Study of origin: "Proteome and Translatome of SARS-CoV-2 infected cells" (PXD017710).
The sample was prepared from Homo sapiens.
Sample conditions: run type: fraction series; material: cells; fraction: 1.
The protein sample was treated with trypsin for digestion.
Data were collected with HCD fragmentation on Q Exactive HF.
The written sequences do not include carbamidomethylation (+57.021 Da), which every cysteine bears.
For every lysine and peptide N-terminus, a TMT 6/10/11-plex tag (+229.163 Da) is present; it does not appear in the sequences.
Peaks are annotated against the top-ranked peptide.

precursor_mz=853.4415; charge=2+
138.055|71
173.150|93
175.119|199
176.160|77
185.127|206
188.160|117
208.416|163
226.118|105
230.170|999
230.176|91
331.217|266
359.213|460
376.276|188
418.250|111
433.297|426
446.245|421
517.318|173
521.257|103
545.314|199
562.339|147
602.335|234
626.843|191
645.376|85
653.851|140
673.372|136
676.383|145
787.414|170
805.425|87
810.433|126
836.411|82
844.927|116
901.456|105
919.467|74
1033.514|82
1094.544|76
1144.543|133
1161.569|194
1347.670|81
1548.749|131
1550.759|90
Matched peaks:
| m/z | ion |
|---|---|
| 230.170 | tag ion |
| 331.217 | a1 |
| 359.213 | b1 |
| 376.276 | y1 |
| 418.250 | a2 |
| 433.297 | y2 |
| 446.245 | b2 |
| 517.318 | a3 |
| 545.314 | b3 |
| 562.339 | y3 |
| 602.335 | b4 |
| 645.376 | a5 |
| 673.372 | b5 |
| 676.383 | y4 |
| 787.414 | b6 |
| 805.425 | y5 |
| 844.927 | p-NH3++ |
| 901.456 | b7 |
| 919.467 | y6 |
| 1033.514 | y7 |
| 1144.543 | b9 |
| 1161.569 | y9 |
| 1347.670 | y11 |
Rank 1: ESVGANNENEGK (firm)
PTMs: only the fixed ones; Theoretical neutral mass: 1704.8684 Da; Precursor mass error: +0.0 ppm; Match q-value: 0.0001; Observed mass: 1704.868 Da; Residues whose order the peaks leave open: none